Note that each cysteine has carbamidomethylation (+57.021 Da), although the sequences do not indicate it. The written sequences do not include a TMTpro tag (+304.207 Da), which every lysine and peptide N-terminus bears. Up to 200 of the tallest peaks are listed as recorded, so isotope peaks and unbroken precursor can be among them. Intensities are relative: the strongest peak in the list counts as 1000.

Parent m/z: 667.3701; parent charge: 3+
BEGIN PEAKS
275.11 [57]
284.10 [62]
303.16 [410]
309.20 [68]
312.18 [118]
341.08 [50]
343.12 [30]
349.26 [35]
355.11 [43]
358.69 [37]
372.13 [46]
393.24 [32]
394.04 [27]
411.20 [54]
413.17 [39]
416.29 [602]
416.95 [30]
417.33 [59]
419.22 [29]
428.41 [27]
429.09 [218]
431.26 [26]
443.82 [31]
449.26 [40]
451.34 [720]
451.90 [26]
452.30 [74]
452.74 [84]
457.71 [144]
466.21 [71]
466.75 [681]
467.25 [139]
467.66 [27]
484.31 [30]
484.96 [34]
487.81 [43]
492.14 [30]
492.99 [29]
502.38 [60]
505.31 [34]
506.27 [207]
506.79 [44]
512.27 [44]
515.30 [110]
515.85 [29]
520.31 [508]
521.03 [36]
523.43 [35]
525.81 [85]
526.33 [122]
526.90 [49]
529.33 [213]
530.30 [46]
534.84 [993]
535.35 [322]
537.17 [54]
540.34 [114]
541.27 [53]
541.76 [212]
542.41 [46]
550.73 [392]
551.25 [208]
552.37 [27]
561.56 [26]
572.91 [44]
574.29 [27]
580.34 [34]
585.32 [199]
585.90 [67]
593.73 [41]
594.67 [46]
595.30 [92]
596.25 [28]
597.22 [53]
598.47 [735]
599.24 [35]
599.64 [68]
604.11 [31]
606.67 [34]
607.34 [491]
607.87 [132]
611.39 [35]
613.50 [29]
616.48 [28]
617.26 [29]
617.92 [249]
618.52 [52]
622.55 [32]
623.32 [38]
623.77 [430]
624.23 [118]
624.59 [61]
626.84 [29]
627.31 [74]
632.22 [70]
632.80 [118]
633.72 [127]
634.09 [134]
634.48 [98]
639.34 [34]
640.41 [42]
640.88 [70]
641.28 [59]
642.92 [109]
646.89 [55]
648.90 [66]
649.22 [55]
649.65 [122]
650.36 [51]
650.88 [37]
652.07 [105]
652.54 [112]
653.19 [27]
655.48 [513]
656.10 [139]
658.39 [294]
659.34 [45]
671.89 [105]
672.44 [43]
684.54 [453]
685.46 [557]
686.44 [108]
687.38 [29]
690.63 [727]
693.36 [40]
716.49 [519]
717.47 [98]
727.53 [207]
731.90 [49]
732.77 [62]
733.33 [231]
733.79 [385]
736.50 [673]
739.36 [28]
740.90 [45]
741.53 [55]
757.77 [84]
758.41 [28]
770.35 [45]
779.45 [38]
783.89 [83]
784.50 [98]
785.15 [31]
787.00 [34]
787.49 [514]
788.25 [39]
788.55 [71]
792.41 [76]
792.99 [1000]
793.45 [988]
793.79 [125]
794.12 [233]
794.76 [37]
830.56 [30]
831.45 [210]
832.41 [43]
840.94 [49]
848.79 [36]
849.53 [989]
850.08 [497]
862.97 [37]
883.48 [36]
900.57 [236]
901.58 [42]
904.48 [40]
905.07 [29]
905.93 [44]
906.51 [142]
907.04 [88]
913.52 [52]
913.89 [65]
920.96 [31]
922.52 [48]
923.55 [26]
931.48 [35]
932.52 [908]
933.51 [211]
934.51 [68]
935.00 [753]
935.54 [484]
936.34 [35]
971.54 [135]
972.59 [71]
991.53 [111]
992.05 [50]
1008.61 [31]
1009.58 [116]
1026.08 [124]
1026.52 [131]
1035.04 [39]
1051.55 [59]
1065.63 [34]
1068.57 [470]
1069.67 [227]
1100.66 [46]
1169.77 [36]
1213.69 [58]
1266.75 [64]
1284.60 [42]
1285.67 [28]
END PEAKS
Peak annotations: 303.16 [y_2 +QR]; 416.29 [y_3 +L]; 529.33 [y_4 +L]; 658.39 [y_5 +E]; 787.49 [y_6 +E]; 900.57 [y_7 +L]; 971.54 [y_8 +A]; 1068.57 [y_9 +P]; 534.84 [y_9 2+]; 1169.77 [y_10 +T]; 585.32 [y_10 2+]; 1284.60 [y_11 +D]; 642.92 [y_11 2+]; 449.26 [b_2 +GS]; 520.31 [b_3 +A]; 716.49 [b_5 +PV]; 831.45 [b_6 +D]; 932.52 [b_7 +T]; 515.30 [b_8 2+ +P]; 1100.66 [b_9 +A]; 550.73 [b_9 2+]; 1213.69 [b_10 +L]; 607.34 [b_10 2+]; 671.89 [b_11 2+ +E]; 736.50 [b_12 2+ +E]; 792.99 [b_13 2+ +L]; 849.53 [b_14 2+ +L]; 506.27 [b_8-H2O 2+]; 598.47 [b_10-H2O 2+]; 727.53 [b_12-H2O 2+]; 783.89 [b_13-H2O 2+]; 530.30 [y_4 13C]; 659.34 [y_5 13C]; 717.47 [b_5 13C]; 832.41 [b_6 13C]; 901.58 [y_7 13C]; 933.51 [b_7 13C]; 972.59 [y_8 13C]; 1069.67 [y_9 13C]; 1285.67 [y_11 13C]
Matches:
- GSAPVDTPALEELLQR, probability 99%
Modified residues: only the fixed ones; Calculated monoisotopic mass: 1999.0911 Da; Explained intensity: 42%; Cleavages seen: 12 of 15; Protein: Acyl-CoA synthetase (NDP forming) (KY5_5978, A0A291QHK5); Residues: 879-894; Protein's organism: Streptomyces formicae; Observed mass: 1999.088 Da; Residues the ladder does not order: G1-S2, P4-V5, Q15-R16

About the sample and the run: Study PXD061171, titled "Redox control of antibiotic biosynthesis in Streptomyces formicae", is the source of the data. Sampled organism(s): Streptomyces formicae. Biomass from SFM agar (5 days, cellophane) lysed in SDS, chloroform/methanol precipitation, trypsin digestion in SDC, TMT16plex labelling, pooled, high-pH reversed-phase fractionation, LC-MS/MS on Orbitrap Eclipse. Sample conditions: material: whole-cell biomass; medium: SFM agar; time: 5 days growth. Digested with trypsin. Spectra were recorded on Orbitrap Eclipse using CID fragmentation. The fragment scans are low resolution (about ±0.5 m/z).